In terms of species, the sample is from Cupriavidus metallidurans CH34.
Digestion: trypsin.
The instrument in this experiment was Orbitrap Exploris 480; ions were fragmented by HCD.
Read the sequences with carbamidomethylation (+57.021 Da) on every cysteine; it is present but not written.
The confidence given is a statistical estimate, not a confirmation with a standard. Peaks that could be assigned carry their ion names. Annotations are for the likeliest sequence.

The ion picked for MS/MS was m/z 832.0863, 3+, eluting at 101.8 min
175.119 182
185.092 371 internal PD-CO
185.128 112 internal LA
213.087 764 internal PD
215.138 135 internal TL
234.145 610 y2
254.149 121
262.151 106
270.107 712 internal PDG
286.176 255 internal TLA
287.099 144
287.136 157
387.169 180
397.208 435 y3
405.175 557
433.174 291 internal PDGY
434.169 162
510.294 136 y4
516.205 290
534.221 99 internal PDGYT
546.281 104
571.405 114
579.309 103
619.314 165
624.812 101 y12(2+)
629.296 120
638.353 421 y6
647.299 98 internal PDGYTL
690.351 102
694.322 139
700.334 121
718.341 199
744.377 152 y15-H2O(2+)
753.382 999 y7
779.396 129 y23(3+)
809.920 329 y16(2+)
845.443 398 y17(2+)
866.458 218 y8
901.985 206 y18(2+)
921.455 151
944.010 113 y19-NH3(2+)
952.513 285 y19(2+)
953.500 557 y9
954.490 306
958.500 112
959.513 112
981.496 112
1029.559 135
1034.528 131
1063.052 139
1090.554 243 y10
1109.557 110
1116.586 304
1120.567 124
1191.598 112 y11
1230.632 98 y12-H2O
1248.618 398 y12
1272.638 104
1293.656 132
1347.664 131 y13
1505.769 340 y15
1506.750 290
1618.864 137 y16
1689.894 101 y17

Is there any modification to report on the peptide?
Yes. Mods: deamidation on N19.

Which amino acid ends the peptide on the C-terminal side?
Lysine [K].

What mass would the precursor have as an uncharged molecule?
A neutral mass of 2493.237 Da follows from (m/z − 1.00728) × 3.

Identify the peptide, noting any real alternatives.
SAPDGYTLALGTVGTHSIN[Deamidated]GALYSK
Probability correct: 98%